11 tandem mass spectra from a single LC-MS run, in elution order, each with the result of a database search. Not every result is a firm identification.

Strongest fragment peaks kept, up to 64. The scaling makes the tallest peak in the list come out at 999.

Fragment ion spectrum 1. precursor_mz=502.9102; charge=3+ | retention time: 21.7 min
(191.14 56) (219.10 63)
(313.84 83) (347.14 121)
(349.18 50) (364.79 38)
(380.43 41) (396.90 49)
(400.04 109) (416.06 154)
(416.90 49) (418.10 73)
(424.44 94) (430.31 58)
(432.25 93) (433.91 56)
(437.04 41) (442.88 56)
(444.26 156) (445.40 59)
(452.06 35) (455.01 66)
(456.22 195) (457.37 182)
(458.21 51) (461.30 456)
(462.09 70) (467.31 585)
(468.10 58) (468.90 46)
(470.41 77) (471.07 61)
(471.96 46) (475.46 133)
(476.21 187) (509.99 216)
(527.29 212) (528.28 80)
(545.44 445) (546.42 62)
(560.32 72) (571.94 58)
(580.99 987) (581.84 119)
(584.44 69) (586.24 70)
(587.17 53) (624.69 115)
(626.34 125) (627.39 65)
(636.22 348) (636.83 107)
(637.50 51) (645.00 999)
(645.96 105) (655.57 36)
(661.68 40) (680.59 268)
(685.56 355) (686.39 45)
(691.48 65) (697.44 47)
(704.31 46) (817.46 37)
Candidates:
1) M[+15.9949]AQAAGYTAVASH[+57.0215]R, 70%
Fragment matches:
ion	m/z
y12++	645.00
y11++	580.99
y10++	545.44
y13++	680.59
y9++	509.99
y4+	527.29
y3+	456.22
y5+	626.34
b3+	347.14
y7++ or b4-H2O+	400.04
b9-H2O++	432.25
y5++	313.84
y4+ M+1	528.28
b4+	418.10
y5+ M+1	627.39
b2+	219.10
a2+	191.14
y6+	697.44

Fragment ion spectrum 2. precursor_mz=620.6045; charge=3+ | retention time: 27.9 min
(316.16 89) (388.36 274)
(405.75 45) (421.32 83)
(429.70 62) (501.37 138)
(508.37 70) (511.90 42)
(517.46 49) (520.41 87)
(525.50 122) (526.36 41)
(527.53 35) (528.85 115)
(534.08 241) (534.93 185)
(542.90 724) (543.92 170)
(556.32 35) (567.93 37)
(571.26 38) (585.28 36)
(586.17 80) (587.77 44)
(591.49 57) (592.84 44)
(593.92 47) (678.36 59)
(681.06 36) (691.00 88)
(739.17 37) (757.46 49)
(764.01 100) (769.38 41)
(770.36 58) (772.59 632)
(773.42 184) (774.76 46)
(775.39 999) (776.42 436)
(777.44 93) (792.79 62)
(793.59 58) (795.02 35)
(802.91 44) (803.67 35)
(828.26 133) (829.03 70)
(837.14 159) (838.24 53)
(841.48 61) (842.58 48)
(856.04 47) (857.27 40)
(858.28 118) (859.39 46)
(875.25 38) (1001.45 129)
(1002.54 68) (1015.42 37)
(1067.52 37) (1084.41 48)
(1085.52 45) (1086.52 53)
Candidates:
1) WEYNHQPEPGSEEEK at M+1, 95%
Fragment matches:
ion	m/z
y7+	775.39
b8++	542.90
y13++	772.59
y7+ M+1	776.42
y7++	388.36
y14++	837.14
y9++	501.37
y9+	1001.45
b6+	858.28
b2+	316.16
y12++	691.00
y9+ M+1	1002.54
b6++	429.70
y6+	678.36
b8+	1084.41
b6+ M+1	859.39

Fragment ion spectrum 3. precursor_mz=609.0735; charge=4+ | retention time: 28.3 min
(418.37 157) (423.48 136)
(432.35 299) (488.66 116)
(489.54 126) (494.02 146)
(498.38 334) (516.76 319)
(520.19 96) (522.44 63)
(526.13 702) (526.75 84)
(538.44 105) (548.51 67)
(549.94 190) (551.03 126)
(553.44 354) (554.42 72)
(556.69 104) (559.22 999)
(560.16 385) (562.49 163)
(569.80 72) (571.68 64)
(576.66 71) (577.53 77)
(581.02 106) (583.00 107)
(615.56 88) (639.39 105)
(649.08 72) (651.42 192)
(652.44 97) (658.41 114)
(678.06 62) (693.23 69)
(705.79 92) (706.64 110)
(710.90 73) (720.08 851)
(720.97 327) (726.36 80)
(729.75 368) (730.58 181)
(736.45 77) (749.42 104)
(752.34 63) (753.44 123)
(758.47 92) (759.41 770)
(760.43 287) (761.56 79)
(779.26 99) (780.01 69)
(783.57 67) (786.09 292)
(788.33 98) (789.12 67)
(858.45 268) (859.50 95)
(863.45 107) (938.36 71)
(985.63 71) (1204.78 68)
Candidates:
1) TSGPKPASHIEVPHHVTVPATDR, 99%
Fragment matches:
ion	m/z
y5+	559.22
b14++	720.08
y7+	759.41
b15+++	526.13
y5+ M+1	560.16
y13++	729.75
b11++	553.44
y9++	498.38
b9++	432.35
y14++	786.09
y7+ M+1	760.43
y8+	858.45
b13++	651.42
b10++	488.66
y6+	658.41
b9+	863.45
b7+	639.39
b15++	788.33
y8+ M+1	859.50
y11++	615.56
b8+	726.36
b14-H2O++	710.90
b12+	1204.78

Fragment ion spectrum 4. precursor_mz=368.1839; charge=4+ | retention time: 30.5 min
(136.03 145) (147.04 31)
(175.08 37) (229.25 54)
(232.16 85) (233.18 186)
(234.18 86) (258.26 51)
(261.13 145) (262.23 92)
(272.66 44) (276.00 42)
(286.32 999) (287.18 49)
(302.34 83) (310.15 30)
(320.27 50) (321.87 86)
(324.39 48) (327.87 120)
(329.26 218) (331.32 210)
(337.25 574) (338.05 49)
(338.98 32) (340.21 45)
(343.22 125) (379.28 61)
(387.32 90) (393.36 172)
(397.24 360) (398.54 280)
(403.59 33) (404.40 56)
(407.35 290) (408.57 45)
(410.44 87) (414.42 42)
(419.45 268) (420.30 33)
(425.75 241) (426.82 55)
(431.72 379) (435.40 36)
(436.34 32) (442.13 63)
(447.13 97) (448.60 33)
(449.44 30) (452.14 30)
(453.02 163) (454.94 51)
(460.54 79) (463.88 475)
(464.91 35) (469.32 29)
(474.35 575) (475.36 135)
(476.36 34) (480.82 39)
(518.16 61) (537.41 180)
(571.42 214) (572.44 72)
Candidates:
1) IDH[+57.0215]KFDLM[+15.9949]YSK, 30%
2) ID[+57.0215]HKFDLM[+15.9949]YSK, 20%
3) IDHKFD[+57.0215]LM[+15.9949]YSK, 15%
4) IDHK[+57.0215]FDLM[+15.9949]YSK, 10%
The doubt is over which residue is modified.
Fragment matches under the best match:
ion	m/z
b7++	463.88
y3+	397.24
b6++	407.35
y5++	329.26
b8++	537.41
immonium Y	136.03
b2+	229.25
y1+	147.04

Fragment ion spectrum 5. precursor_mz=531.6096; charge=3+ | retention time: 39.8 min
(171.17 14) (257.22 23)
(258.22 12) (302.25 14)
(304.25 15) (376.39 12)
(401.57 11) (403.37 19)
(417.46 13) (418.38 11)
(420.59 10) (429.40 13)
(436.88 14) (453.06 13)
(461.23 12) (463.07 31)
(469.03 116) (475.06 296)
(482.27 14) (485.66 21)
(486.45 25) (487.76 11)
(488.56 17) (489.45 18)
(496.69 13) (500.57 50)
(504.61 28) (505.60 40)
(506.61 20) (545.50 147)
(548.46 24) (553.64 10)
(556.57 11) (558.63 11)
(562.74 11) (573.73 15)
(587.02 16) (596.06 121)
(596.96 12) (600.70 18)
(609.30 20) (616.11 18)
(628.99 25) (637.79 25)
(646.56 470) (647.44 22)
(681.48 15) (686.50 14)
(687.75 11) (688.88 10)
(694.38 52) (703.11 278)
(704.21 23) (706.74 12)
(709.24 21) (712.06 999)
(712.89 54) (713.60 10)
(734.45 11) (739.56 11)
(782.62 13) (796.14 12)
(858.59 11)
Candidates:
1) GLMTTIH[+57.0215]AYTATQK, 75%
Fragment matches:
ion	m/z
y12++	712.06
y11++	646.56
y12+++	475.06
y12-H2O++	703.11
y9++	545.50
y10++	596.06
y12-H2O+++	469.03
y6-NH3+	694.38
b5+	504.61
b5-H2O+	486.45
y5+	548.46
y2-H2O+	257.22
b11++	609.30

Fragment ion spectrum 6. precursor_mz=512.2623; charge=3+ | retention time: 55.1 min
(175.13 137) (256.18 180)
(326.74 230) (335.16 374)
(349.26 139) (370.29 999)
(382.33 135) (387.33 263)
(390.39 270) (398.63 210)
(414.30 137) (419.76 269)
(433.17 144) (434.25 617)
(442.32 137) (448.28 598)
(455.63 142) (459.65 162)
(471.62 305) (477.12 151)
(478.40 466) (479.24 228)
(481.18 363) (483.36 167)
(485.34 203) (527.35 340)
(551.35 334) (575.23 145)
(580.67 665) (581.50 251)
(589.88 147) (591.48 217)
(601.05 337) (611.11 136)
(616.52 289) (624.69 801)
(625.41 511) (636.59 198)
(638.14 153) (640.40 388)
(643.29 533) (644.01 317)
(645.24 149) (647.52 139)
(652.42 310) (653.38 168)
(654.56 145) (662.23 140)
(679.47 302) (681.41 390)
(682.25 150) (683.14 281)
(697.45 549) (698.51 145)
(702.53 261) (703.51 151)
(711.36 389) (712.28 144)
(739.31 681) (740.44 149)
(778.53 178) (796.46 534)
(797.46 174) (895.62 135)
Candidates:
1) IGAN[+0.9840]GILGVSM[+15.9949]AVC[+57.0215]R, 95%
Fragment matches:
ion	m/z
y6++	370.29
y6+	739.31
y3+	434.25
y8++	448.28
b8+	697.45
b9+	796.46
y14++	711.36
b7+	640.40
y2+	335.16
b6+	527.35
b13++	601.05
b12++	551.35
y5+	652.42
y13++	683.14
y7++	419.76
y5++	326.74
b9+ M+1	797.46
y5+ M+1	653.38
y6+ M+1	740.44
y11++	589.88
b8+ M+1	698.51
b8++	349.26
y12++	647.52
b5+	414.30
y1+	175.13
b10++	442.32

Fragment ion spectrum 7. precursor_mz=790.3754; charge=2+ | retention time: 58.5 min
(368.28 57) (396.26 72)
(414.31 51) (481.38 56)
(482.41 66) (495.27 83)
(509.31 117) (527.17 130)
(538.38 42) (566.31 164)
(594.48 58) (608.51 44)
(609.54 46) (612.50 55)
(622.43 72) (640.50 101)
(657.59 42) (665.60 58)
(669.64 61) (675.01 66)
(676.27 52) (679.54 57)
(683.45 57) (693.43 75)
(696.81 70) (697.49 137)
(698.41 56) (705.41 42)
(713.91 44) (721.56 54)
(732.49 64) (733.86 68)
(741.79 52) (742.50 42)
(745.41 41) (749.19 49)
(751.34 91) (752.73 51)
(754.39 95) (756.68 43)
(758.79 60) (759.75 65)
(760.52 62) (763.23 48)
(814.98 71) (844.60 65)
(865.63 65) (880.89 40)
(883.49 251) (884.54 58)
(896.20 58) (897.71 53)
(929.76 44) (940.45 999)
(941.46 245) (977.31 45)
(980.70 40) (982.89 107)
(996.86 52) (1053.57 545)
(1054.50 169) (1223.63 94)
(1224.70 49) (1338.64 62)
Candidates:
1) IGAN[+0.9840]GILGVSMAC[+57.0215]C[+57.0215]R, 95%
Fragment matches:
ion	m/z
y8+	940.45
y9+	1053.57
y7+ or b10+	883.49
y8+ M+1	941.46
y9+ M+1	1054.50
y4+	566.31
b8+	697.49
b6-H2O+	509.31
b7+	640.50
y11+	1223.63
y3+	495.27
b5-H2O+	396.26
b7-H2O+	622.43
b10-H2O+	865.63
y12+	1338.64
b8-H2O+	679.54
b8+ M+1	698.41
b5+	414.31
y11+ M+1	1224.70
y13++	705.41

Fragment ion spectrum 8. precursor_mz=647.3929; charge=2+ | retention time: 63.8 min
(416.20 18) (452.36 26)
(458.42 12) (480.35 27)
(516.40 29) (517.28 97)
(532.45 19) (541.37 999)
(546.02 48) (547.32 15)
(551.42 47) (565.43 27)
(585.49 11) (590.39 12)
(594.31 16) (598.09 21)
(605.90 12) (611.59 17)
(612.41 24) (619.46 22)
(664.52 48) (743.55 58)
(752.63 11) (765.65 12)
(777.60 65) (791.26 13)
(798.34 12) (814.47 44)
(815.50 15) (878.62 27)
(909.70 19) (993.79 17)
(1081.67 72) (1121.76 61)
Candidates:
1) VLPGLAILTD[+57.0215]KP, 40%
2) VLPGLAILTDK[+57.0215]P, 30%
The doubt is over which residue is modified.
Fragment matches under the best match:
ion	m/z
y10++	541.37
y4+	517.28
y10+	1081.67
b8+	777.60
y6+	743.55
b7+	664.52
b6+	551.42
y7+	814.47
b9+	878.62
b5+	480.35
a5+	452.36
y5-H2O+	612.41
y11++	598.09
y7+ M+1	815.50

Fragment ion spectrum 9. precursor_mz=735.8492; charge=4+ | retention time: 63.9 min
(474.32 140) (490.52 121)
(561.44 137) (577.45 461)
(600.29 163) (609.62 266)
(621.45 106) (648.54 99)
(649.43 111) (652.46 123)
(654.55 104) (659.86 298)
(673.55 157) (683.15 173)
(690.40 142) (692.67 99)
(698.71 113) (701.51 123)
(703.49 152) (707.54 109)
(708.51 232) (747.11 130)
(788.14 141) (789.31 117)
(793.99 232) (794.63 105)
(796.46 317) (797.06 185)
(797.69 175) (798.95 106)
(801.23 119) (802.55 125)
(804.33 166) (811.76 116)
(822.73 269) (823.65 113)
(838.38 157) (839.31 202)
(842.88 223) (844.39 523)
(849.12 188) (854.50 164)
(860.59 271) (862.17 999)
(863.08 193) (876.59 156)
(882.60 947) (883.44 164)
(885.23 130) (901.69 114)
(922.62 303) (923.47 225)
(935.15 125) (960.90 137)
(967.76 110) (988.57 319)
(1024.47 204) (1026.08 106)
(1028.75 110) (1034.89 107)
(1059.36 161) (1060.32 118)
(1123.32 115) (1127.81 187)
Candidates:
1) HADNKIDFQ[+0.9840]EFM[+15.9949]VMPVGAANFSEGLR, 45%
2) HADN[+0.9840]KIDFQEFM[+15.9949]VMPVGAANFSEGLR, 25%
3) HADNKIDFQ[+0.9840]EFMVM[+15.9949]PVGAANFSEGLR, 10%
4) HADNKIDFQEFM[+15.9949]VMPVGAANFSEGLR at M+1, 5%
Fragment matches under the best match:
ion	m/z
y6+	708.51
b18++	1024.47
b13++	797.06
y4+	474.32
y5+	561.44
b7+	794.63

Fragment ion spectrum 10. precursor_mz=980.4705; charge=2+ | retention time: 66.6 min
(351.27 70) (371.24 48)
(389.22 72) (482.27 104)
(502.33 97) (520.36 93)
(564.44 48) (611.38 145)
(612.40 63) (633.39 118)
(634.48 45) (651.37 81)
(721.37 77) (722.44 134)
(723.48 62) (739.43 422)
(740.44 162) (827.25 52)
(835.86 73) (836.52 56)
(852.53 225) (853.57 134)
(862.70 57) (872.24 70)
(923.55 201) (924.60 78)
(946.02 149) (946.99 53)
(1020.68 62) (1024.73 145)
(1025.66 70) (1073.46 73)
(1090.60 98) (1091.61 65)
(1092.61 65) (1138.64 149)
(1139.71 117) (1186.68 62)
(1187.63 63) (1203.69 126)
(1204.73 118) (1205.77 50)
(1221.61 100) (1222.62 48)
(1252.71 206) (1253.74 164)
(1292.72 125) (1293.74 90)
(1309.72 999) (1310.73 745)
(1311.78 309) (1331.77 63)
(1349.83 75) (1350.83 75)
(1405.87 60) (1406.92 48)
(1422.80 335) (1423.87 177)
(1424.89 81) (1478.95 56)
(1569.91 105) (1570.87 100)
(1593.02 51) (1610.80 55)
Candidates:
1) MSATFIGNNTAIQEM[+57.0215]FK, 50%
2) MSATFIGNNTAIQEMFK[+57.0215], 15%
3) MSATFIGNNTAIQE[+57.0215]MFK, 10%
The doubt is over which residue is modified.
Fragment matches under the best match:
ion	m/z
y11+	1309.72
y11+ M+1	1310.73
y5+	739.43
y12+	1422.80
y6+	852.53
y10+	1252.71
y7+	923.55
y12+ M+1	1423.87
y10+ M+1	1253.74
y5+ M+1	740.44
y9+	1138.64
y8+	1024.73
y4+	611.38
y5-NH3+	722.44
y6+ M+1	853.57
b12-H2O+	1203.69
y11-NH3+	1292.72
b12-H2O+ M+1	1204.73
b6-H2O+	633.39
y9+ M+1	1139.71
y13+	1569.91
y3+	482.27
y13+ M+1	1570.87
b12+	1221.61
b11-H2O+	1090.60
b5-H2O+	520.36
y11-NH3+ M+1	1293.74
b6+	651.37
y7+ M+1	924.60
y5-H2O+	721.37
b13+	1349.83
b13+ M+1	1350.83
y8+ M+1	1025.66
b13-H2O+	1331.77
y4+ M+1	612.40
y5-NH3+ M+1	723.48
y12-NH3+	1405.87
b14+	1478.95
b12+ M+1	1222.62
y12-NH3+ M+1	1406.92
b6-H2O+ M+1	634.48

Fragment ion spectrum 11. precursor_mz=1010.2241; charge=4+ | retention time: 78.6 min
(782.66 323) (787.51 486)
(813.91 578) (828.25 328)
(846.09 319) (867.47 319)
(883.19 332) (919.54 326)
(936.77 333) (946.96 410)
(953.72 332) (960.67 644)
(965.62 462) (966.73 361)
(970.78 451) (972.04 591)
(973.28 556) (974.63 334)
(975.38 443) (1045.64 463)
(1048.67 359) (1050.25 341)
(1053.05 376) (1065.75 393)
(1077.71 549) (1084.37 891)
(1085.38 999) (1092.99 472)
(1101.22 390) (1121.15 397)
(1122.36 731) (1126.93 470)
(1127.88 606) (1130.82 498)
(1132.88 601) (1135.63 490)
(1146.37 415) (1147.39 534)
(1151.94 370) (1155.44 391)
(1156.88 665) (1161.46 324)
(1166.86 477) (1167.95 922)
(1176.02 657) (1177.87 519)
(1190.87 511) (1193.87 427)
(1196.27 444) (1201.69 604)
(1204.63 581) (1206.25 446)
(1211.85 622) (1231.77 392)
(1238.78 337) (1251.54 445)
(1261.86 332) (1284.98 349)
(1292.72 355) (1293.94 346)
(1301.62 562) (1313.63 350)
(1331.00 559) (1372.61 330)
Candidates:
1) MVFQALC[+57.0215]DQGLLGTTFDVVGVVDM[+15.9949]ATDADYFAYQMK at M+2, 55%
2) M[+15.9949]VFQALC[+57.0215]DQGLLGTTFDVVGVVDMATDADYFAYQMK at M+2, 5%
3) MVFQALC[+57.0215]DQGLLGTTFDVVGVVDMATDADYFAYQM[+15.9949]K at M+2, 5%
The doubt is over which residue is modified.
Fragment matches under the best match:
ion	m/z
y6+	787.51
y10+	1251.54
b19++	1048.67

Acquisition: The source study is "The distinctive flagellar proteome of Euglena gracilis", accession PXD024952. The origin of the sample is Euglena gracilis. Sample details: strain: Z1; medium: Hutner's medium; material: flagellar fraction. The peptides come from proteins digested with trypsin. Precursors were fragmented using CID; instrument: LTQ Orbitrap Velos. Fragment masses are of low resolution, good to about 0.5 m/z.